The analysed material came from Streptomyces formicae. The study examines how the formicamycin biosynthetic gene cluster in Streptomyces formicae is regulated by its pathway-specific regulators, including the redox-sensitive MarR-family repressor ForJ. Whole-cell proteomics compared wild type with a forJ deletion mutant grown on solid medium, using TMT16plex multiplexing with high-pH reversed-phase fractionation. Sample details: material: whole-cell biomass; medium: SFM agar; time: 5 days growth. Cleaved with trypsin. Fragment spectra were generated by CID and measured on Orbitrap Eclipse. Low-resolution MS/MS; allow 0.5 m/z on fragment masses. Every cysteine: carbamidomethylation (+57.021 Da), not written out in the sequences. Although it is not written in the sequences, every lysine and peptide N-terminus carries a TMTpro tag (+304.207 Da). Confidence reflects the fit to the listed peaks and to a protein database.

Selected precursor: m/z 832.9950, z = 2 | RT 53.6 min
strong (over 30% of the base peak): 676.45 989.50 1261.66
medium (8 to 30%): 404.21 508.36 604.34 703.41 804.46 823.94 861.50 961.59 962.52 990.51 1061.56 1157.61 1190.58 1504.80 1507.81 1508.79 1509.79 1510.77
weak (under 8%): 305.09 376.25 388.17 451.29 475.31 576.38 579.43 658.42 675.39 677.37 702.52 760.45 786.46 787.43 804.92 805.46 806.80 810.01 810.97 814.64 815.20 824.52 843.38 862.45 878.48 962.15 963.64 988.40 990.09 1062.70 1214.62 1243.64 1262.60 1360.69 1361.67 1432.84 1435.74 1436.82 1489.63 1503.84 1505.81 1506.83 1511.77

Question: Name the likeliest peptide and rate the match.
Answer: VAEVTGQPAGK
Match probability: 99%

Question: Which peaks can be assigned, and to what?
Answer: 376.25: a1, 404.21: b1, 451.29: y1, 475.31: b2, 508.36: y2, 576.38: a3, 579.43: y3, 604.34: b3, 658.42: y4-18, 675.39: a4, 676.45: y4, 677.37: y4 iso1, 703.41: b4, 804.46: y5 or b5, 823.94: precursor-18^2+, 861.50: y6 or b6, 961.59: a7, 962.52: y7, 963.64: y7 iso1, 989.50: b7, 1061.56: y8, 1062.70: y8 iso1, 1157.61: b9, 1190.58: y9, 1214.62: b10, 1243.64: y10-18, 1261.66: y10, 1262.60: y10 iso1

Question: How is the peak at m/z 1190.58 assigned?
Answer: The peak at m/z 1190.58 is the ion y9, which here means the last 9 residues (EVTGQPAGK), charge 1+.

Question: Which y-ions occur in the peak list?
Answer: y1, y2, y3, y4, y7, y8, y9 and y10.

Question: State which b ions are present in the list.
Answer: b1, b2, b3, b4, b7, b9 and b10.

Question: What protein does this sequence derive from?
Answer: AAA ATPase forming ring-shaped complexes (arc, A0A291Q4L0), residues 294 to 304.